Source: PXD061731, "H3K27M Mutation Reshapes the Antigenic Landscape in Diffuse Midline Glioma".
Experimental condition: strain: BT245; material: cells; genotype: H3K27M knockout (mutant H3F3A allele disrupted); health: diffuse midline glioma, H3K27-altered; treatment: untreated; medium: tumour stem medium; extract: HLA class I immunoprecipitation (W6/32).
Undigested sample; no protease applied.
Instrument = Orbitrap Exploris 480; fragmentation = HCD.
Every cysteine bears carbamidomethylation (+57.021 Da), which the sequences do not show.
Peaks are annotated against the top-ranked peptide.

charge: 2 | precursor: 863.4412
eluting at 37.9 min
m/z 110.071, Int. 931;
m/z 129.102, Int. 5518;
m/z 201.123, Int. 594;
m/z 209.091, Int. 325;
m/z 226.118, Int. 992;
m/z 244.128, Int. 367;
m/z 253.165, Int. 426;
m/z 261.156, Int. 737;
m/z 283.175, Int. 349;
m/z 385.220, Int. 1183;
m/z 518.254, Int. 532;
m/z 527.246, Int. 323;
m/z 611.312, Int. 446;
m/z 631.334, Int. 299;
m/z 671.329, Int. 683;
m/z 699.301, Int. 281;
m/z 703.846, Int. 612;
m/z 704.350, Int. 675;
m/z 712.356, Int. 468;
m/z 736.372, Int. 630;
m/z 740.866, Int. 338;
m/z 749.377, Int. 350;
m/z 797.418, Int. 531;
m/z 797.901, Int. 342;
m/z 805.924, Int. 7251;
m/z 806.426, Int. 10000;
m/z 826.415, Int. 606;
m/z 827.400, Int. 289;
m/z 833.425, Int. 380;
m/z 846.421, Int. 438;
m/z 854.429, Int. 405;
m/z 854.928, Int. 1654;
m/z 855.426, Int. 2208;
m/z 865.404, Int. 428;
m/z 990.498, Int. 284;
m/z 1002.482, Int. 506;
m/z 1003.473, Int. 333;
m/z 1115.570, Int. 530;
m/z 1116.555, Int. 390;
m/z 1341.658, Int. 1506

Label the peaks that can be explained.
immonium H (110.071) | a2+ (201.123) | b3+ (385.220) | b5+ (611.312) | y11++ (671.329) | b11-NH3++ (703.846) | b11-NH3++ iso1 (704.350) | b11++ (712.356) | y6+ (736.372) | y12-NH3++ (740.866) | y12++ (749.377) | y13-NH3++ (797.418) | y13++ (805.924) | y13++ iso1 (806.426) | precursor-H2O++ (854.429) | precursor-NH3++ (854.928) | precursor-NH3++ iso1 (855.426) | y7+ (865.404) | b8+ (990.498) | y8+ (1002.482) | y9+ (1115.570) | y11+ (1341.658)

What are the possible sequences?
DIRPEIHENYRING - 99%

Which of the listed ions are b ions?
b3, b5, b8 and b11.

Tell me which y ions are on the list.
y6, y7, y8, y9, y11, y12 and y13.